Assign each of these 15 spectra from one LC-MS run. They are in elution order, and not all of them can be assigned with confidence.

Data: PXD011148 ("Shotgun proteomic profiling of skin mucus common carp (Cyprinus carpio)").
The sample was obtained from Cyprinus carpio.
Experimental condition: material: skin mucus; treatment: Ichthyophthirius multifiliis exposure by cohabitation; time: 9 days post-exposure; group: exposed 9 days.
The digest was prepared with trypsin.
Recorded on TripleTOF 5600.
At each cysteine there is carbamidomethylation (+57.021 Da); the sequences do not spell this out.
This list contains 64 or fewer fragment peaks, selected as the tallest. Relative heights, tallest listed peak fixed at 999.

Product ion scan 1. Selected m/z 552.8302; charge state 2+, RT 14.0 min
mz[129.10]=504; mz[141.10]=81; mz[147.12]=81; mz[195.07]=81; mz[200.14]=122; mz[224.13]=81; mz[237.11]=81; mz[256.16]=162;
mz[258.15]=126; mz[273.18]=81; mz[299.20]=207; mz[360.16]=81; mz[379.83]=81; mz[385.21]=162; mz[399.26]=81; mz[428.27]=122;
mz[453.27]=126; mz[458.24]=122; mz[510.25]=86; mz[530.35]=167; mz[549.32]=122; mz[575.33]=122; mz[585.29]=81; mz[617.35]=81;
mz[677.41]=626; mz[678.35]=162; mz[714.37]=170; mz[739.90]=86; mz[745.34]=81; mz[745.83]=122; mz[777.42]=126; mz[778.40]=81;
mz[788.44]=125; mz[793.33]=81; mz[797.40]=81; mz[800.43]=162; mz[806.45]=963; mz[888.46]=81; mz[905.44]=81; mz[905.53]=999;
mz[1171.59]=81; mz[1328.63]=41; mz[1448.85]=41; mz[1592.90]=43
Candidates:
- AKVEFNIRK (confident, 99%)
Molecular formula: C50H85N15O13
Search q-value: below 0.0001
Neutral mass: 1103.646 Da
Matched peaks:
905.53: y7
806.45: y6
677.41: y5
129.10: y1-H2O
299.20: b3
530.35: y4
453.27: y7(2+)
788.44: y6-H2O
200.14: b2
575.33: b5
147.12: y1

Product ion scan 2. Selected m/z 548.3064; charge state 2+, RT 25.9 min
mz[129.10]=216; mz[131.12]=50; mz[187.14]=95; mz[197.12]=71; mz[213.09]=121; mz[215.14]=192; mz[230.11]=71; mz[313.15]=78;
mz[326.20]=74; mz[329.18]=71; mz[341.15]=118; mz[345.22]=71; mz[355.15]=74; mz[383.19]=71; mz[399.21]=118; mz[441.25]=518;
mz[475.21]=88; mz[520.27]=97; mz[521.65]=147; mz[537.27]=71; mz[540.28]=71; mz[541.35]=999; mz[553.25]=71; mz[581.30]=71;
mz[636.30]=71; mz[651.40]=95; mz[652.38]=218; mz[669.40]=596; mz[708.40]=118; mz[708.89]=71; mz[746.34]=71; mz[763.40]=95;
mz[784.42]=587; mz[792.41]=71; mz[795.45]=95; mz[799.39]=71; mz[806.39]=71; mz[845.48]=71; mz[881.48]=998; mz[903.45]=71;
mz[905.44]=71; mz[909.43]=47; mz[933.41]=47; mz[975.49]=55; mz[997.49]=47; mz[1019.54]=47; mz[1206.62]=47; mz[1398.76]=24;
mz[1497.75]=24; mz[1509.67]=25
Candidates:
- LTPDQPVGLR (probable, 90%)
Molecular formula: C48H82N14O15
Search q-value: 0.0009
Neutral mass: 1094.598 Da
Matched peaks:
541.35: y5
881.48: y8
669.40: y6
784.42: y7
441.25: y8(2+)
652.38: y6-NH3
215.14: b2
213.09: internal PD
341.15: internal PDQ
345.22: y3
537.27: b5-H2O

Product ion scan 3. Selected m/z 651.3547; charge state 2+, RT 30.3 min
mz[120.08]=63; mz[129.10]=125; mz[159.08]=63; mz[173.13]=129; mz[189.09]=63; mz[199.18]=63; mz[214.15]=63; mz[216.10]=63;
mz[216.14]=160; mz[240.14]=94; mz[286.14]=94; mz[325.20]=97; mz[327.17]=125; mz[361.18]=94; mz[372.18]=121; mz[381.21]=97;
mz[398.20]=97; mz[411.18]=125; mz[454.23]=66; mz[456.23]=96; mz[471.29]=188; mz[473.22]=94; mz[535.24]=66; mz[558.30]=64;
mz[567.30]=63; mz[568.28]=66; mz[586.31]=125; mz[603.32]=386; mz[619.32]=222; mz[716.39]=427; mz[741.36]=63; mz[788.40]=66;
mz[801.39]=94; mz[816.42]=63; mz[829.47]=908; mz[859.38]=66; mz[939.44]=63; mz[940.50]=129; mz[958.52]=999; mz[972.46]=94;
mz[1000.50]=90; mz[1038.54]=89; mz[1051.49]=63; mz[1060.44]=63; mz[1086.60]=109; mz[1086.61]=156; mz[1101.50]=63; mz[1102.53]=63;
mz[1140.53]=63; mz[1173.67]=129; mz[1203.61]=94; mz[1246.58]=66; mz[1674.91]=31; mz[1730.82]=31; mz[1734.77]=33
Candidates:
- GASKEILAEVER (probable, 90%)
Molecular formula: C55H96N16O20
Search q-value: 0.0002
Neutral mass: 1300.695 Da
Matched peaks:
958.52: y8
829.47: y7
716.39: y6
603.32: y5
216.14: internal SK
1086.61: y9
940.50: y8-H2O
586.31: b6
159.08: internal AS
216.10: b3

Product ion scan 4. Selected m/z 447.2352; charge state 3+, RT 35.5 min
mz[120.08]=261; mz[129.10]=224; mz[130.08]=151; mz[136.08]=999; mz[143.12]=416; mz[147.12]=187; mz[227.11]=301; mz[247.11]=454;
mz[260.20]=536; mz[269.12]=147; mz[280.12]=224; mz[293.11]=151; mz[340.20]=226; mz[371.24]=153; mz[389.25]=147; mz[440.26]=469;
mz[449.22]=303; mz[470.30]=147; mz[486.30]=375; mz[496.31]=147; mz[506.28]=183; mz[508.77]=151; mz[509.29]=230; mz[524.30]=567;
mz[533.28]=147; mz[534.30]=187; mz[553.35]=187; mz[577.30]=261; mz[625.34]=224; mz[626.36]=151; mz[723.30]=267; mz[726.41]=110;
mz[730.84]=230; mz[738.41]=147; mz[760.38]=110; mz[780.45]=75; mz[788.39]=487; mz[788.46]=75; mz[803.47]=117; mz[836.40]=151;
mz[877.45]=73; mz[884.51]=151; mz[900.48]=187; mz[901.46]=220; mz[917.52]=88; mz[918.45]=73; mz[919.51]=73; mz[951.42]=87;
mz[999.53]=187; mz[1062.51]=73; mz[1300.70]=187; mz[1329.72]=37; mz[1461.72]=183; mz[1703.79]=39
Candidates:
- EYYERLPELK (probable, 90%)
Molecular formula: C62H94N14O19
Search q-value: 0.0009
Neutral mass: 1338.684 Da
Matched peaks:
136.08: immonium Y
524.30: y8(2+)
260.20: y2
486.30: y4
449.22: internal YER
723.30: b5-H2O
129.10: y1-H2O
293.11: b2
836.40: b6-H2O
884.51: y7
1062.51: b8-H2O

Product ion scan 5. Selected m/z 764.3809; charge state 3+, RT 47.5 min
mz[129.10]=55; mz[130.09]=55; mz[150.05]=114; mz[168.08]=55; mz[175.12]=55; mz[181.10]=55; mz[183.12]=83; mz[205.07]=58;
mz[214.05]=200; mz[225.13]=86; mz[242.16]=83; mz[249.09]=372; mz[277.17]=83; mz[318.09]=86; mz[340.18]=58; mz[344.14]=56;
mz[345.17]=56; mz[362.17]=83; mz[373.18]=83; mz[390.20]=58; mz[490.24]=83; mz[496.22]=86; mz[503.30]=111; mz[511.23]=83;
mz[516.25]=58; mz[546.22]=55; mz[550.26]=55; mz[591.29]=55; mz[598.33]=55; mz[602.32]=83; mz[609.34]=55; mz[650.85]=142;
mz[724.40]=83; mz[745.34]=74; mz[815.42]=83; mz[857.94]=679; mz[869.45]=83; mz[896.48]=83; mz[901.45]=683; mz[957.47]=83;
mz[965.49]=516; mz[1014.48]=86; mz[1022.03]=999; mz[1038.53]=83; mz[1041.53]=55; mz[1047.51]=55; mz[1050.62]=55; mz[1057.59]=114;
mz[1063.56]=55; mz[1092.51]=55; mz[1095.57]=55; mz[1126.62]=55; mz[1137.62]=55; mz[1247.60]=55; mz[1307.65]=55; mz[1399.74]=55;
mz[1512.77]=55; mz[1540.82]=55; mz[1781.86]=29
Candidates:
- TM(+15.99)LQSPSTELRQEAAELQSR (probable, 90%)
Molecular formula: C93H159N29O36S
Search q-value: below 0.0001
Neutral mass: 2290.121 Da
Matched peaks:
1022.03: y18(2+)
901.45: y16(2+)
857.94: y15(2+)
965.49: y17(2+)
249.09: b2
650.85: y11(2+)
503.30: y4
1014.48: y9-NH3
362.17: b3
373.18: y3-NH3
490.24: b4
1512.77: y13-H2O

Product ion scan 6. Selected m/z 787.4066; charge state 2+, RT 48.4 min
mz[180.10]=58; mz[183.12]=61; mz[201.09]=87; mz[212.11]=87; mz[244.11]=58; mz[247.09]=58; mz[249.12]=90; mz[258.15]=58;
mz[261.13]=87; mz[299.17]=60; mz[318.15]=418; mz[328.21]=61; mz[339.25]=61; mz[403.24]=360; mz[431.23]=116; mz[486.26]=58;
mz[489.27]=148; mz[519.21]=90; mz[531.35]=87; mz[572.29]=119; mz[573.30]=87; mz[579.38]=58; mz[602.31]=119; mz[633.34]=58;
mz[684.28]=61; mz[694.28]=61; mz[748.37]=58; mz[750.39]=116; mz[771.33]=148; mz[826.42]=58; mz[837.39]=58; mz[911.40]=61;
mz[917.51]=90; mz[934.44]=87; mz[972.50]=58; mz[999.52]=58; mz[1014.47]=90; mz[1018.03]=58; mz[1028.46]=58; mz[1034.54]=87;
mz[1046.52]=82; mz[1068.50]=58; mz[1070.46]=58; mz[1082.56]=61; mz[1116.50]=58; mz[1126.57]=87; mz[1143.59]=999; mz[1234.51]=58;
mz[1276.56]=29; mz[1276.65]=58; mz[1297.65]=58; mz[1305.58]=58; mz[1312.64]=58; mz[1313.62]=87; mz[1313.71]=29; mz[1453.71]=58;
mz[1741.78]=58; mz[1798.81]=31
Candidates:
- IM(+15.99)GIPEEEQTGLLK (probable, 90%)
Molecular formula: C68H116N16O24S
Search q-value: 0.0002
Neutral mass: 1572.799 Da
Matched peaks:
1143.59: y10
318.15: b3
403.24: a4
572.29: y10(2+)
431.23: b4
917.51: y8
531.35: y5
1126.57: y10-NH3
1046.52: y9
1313.71: y12

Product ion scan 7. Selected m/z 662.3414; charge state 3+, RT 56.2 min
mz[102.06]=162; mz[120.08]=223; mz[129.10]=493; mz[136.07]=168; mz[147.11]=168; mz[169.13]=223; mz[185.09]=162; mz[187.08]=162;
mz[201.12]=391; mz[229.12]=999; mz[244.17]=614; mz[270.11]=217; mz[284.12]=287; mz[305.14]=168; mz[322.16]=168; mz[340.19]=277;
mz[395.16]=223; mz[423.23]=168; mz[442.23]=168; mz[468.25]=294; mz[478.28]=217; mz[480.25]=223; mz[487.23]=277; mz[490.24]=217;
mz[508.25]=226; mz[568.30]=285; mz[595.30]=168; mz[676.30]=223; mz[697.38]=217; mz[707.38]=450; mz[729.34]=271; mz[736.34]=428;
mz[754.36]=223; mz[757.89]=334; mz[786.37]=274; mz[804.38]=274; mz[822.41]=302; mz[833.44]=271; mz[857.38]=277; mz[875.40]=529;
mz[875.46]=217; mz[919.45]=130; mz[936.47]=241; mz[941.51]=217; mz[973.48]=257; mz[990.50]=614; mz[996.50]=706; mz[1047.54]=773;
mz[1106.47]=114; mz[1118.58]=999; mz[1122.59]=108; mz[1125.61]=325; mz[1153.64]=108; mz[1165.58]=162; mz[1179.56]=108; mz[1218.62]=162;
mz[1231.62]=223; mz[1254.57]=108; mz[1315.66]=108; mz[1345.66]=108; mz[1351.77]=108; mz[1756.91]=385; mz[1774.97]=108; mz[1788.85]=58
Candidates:
- VEIEGPEIAGPEGGFKMPK (probable, 90%)
Molecular formula: C89H141N21O28S
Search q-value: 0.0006
Neutral mass: 1984.002 Da
Matched peaks:
229.12: b2
1118.58: y11
1047.54: y10
990.50: y9
129.10: y1-H2O
736.34: b7-H2O
1756.91: y17
757.89: y15(2+)
822.41: y16(2+)
468.25: internal PEIAG
973.48: y9-NH3
754.36: b7
147.11: y1

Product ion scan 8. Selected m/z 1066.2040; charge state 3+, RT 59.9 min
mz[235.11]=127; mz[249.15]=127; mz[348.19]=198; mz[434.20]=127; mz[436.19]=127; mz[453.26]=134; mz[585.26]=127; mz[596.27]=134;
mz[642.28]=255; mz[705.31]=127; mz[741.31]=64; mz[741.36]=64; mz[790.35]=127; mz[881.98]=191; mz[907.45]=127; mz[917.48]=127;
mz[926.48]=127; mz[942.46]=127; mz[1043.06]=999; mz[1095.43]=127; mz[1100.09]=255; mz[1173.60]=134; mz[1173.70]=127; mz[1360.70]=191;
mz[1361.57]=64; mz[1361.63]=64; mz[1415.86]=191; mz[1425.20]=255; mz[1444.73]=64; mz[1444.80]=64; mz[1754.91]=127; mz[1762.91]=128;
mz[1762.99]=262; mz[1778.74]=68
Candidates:
- AYLESGETFNPPQPTVRPLKTEVCTFSK (probable, 90%)
Molecular formula: C143H222N36O45S
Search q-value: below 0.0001
Neutral mass: 3195.590 Da
Matched peaks:
1043.06: y18(2+)
642.28: y5
1100.09: y19(2+)
1425.20: y25(2+)
348.19: b3
881.98: y15(2+)
1360.70: y24(2+)
1173.60: y20(2+)
741.36: y6

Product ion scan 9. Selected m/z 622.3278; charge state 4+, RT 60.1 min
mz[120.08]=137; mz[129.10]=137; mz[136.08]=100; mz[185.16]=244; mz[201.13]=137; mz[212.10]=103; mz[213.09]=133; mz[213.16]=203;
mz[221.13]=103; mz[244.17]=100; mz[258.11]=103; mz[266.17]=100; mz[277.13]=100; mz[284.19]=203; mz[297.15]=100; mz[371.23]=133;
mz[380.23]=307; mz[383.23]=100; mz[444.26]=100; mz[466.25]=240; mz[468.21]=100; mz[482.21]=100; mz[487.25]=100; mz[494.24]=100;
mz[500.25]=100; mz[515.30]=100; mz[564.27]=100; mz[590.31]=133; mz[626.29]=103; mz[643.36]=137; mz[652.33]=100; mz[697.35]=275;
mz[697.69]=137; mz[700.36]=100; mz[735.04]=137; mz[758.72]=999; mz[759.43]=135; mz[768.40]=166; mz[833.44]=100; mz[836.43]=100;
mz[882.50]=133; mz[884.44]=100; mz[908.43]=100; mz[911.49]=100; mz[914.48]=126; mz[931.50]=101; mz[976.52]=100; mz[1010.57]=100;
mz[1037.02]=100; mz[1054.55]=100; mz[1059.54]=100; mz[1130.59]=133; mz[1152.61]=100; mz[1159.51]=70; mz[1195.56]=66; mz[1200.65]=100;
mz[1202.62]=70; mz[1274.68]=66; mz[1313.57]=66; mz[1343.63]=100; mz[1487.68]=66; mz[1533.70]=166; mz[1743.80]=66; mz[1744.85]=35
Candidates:
- VIALEQEVDRLSSDGDVESLRR (probable, 90%)
Molecular formula: C103H176N32O39
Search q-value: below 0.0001
Neutral mass: 2485.282 Da
Matched peaks:
758.72: y20(3+)
380.23: y6(2+)
697.35: y18(3+)
466.25: y8(2+)
213.16: b2
284.19: b3
643.36: y5-NH3
735.04: y19(3+)
759.43: y6
882.50: b8
914.48: y8-NH3
931.50: y8
266.17: y4(2+)
444.26: internal RLSS
500.25: internal EVDR
908.43: y16-NH3(2+)

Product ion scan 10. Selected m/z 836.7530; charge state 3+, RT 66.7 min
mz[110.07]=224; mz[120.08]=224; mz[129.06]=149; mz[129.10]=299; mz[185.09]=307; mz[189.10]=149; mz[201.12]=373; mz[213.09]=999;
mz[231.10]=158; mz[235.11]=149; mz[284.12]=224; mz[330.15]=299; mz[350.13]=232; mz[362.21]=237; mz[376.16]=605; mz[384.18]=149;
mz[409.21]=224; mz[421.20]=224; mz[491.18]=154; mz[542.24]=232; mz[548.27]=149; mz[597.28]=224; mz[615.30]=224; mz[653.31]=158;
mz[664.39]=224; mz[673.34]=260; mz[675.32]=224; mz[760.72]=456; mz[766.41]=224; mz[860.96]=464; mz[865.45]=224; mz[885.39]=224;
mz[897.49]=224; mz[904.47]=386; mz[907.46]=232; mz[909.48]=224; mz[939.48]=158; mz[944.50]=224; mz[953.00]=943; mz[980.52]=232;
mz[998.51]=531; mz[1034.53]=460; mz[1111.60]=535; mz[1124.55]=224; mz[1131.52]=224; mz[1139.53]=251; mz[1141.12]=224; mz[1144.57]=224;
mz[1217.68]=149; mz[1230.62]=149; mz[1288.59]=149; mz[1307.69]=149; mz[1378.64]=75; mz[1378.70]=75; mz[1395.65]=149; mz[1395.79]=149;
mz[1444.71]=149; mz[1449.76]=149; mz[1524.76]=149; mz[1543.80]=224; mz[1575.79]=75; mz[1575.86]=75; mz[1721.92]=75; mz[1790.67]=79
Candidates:
- DIPDYPSPVEFHITEVAHVTNK (probable, 90%)
Molecular formula: C114H170N28O36
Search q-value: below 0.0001
Neutral mass: 2507.237 Da
Matched peaks:
953.00: y17(2+)
1111.60: y10
998.51: y9
860.96: y15(2+)
1034.53: y18(2+)
760.72: y20(3+)
904.47: y16(2+)
201.12: a2
129.10: y1-H2O
980.52: y9-H2O
110.07: immonium H
120.08: immonium F
885.39: b8
897.49: y8
1124.55: b20(2+)
1524.76: y13
1378.70: y12-NH3

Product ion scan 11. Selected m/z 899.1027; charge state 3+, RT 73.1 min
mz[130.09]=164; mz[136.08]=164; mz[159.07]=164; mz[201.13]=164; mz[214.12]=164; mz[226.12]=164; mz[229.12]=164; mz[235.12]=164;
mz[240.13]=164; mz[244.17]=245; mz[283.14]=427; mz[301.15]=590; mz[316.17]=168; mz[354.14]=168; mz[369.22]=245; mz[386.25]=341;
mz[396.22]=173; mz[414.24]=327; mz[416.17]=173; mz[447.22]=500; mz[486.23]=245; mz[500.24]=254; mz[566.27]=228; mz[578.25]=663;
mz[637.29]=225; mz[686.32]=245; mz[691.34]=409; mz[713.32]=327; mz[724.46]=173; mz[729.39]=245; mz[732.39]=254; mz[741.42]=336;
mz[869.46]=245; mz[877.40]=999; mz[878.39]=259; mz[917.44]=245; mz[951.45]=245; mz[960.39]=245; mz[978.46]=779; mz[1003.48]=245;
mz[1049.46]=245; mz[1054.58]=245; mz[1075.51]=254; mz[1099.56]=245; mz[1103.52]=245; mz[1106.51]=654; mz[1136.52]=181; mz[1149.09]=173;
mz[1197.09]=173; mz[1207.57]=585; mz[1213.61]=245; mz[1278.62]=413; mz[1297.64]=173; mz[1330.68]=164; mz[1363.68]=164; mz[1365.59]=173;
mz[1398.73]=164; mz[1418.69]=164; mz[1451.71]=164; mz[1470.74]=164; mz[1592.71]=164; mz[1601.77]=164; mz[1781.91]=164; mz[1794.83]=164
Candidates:
- SGVGLPSMSSSIQVSATGATGEIMGNEK (probable, 90%)
Molecular formula: C110H187N31O43S2
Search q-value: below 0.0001
Neutral mass: 2694.286 Da
Matched peaks:
877.40: y8
978.46: y9
578.25: y5
1106.51: y11
301.15: b4
1207.57: y12
447.22: y4
283.14: b4-H2O
1278.62: y13
691.34: y6
414.24: b5
1103.52: b12
396.22: b5-H2O
226.12: b3-H2O
159.07: internal SA
214.12: internal GVG
1330.68: b14
1470.74: b16-H2O

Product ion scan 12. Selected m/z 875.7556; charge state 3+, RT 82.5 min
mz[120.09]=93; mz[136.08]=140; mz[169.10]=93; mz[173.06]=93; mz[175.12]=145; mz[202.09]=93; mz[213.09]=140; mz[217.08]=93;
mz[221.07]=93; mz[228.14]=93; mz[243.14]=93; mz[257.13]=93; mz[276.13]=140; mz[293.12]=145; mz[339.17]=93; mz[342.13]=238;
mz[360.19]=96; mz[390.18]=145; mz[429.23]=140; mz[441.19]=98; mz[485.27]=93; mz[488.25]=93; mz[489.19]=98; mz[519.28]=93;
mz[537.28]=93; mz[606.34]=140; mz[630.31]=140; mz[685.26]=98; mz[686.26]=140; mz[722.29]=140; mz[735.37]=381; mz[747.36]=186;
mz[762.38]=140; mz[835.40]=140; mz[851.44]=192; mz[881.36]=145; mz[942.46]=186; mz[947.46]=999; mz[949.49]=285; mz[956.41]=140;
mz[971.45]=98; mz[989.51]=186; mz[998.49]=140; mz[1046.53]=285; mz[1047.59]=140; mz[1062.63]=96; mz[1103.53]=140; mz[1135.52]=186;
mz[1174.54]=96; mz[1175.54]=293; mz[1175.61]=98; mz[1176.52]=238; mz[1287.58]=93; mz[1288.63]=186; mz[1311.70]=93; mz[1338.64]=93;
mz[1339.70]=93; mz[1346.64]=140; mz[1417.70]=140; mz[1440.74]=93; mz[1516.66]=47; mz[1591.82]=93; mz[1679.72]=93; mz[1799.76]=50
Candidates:
- VGEDM(+15.99)HTIGFAIYEVPDEFVGQR (probable, 90%)
Molecular formula: C117H173N29O38S
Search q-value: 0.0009
Neutral mass: 2624.245 Da
Matched peaks:
947.46: y8
735.37: y6
1046.53: y9
342.13: internal PDE
175.12: y1
136.08: immonium Y
276.13: internal GFA
606.34: y5
835.40: b8-CH4SO
956.41: b9
441.19: b8-H2O(2+)
685.26: b6
1174.54: b11
1287.58: b12
1338.64: y11

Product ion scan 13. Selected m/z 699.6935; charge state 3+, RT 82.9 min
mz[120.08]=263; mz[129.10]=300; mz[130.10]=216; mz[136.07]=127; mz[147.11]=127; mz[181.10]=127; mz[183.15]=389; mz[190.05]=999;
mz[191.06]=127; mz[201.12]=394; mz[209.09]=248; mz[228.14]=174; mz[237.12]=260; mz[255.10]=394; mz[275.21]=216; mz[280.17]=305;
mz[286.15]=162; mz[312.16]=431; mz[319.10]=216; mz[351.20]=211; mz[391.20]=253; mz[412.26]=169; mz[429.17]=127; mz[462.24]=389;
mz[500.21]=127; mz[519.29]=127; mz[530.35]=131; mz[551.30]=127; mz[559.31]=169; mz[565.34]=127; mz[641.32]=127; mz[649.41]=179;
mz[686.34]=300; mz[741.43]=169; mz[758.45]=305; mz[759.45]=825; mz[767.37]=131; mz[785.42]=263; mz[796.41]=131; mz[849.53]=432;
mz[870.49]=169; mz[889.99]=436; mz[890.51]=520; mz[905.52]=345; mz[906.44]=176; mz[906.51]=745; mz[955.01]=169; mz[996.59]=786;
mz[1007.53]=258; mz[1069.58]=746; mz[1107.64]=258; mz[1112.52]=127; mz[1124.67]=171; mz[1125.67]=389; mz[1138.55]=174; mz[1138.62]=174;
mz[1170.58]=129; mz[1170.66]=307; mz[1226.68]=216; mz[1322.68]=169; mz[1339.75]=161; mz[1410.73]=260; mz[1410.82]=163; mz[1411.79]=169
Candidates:
- (+42.01)-M(+15.99)EPLSAANTQFSLNLFKK (probable, 90%)
Molecular formula: C94H149N23O29S
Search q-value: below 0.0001
Neutral mass: 2096.059 Da
Matched peaks:
190.05: b1
996.59: y8
889.99: y16(2+)
849.53: y7
255.10: b2-CH4SO
129.10: y1-H2O
120.08: immonium F
275.21: y2
319.10: b2
649.41: y5
1339.75: y11
147.11: y1

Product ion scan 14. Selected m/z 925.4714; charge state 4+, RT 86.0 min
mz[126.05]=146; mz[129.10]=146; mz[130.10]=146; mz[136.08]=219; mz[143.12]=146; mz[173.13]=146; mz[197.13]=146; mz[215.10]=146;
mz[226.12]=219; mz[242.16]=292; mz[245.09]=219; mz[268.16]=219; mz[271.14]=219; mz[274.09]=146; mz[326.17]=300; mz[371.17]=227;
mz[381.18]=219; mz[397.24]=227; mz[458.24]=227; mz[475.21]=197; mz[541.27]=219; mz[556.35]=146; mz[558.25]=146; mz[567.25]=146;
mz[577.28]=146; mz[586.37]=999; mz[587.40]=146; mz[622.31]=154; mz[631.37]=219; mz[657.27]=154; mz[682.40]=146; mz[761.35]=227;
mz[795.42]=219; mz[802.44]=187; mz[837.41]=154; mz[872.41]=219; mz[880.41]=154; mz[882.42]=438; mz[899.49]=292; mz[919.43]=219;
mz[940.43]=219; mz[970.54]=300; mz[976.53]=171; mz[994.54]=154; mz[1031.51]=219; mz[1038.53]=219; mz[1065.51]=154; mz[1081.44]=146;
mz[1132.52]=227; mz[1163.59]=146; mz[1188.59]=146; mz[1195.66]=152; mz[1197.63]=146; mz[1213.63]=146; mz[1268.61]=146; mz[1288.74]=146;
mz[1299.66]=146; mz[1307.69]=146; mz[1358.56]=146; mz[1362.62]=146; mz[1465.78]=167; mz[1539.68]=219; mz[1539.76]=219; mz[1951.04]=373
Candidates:
- DKGPYEVELTYDGAPIPGSPFPVEAVAPTDPSKVR (possible, 60%)
- none of these (possible, 40%)
Neutral mass: 3697.856 Da
Matched peaks:
586.37: y5
1951.04: y19
326.17: internal PVE
970.54: y9
899.49: y8
761.35: b14-NH3(2+)
226.12: b2-H2O
268.16: internal IPG
381.18: b4-NH3
1031.51: b9
802.44: y7
1465.78: y14

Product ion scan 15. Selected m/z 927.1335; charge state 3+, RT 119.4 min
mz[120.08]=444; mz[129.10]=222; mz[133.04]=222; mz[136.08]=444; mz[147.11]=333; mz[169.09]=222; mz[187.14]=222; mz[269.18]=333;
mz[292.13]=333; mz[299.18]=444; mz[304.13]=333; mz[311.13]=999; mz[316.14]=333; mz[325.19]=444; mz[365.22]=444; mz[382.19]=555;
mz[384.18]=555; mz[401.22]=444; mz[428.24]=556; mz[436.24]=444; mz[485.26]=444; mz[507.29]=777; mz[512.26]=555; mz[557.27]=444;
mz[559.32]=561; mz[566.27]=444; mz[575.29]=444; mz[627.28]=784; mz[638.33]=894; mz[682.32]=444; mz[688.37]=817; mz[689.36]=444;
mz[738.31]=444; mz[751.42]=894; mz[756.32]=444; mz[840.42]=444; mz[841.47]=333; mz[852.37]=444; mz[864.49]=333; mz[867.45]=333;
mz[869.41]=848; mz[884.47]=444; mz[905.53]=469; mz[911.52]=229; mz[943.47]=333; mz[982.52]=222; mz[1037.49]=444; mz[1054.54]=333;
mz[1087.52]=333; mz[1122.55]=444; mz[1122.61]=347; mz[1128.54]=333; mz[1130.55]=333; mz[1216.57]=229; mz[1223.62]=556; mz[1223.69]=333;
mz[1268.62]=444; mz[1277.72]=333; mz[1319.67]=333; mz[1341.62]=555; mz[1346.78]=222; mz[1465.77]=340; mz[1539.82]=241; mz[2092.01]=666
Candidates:
- EAQVFIPASQQDELTEELIMAAFAK (confident, 99%)
Molecular formula: C124H195N29O41S
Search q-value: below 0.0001
Neutral mass: 2778.379 Da
Matched peaks:
311.13: b3-H2O
638.33: y6
751.42: y7
688.37: b6
507.29: y5
2092.01: y19
1223.62: y11
365.22: y3
485.26: internal EELI
120.08: immonium F
557.27: b5-H2O
575.29: b5
1037.49: y19-H2O(2+)
1122.61: y10
1465.77: y13
147.11: y1
864.49: y8
943.47: b9
1319.67: y12-NH3